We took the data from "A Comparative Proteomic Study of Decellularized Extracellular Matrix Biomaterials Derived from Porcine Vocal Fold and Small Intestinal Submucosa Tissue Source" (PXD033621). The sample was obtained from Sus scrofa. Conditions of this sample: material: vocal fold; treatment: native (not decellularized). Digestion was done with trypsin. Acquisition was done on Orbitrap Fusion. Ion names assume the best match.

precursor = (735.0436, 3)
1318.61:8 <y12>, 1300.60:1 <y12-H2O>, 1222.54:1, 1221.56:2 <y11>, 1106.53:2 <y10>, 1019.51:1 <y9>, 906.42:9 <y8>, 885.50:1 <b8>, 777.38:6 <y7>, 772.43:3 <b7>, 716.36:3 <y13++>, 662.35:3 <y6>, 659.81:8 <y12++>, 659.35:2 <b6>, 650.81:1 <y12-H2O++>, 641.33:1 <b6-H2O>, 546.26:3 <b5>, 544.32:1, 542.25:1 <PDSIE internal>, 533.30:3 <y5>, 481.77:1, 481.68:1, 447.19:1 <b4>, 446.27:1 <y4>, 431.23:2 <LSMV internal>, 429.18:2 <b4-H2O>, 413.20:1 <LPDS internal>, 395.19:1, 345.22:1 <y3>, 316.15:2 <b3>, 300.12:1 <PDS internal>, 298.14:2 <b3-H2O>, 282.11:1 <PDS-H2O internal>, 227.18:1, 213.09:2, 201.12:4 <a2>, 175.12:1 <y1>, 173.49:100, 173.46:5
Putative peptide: DLSMVILLPDSIEDESTGLR (confident)
Chemical formula: C94H159N23O35S
Monoisotopic mass: 2202.1090 Da
Precursor error: +0.0 ppm
Intensity explained: 42%
Bonds covered: 16 of 19
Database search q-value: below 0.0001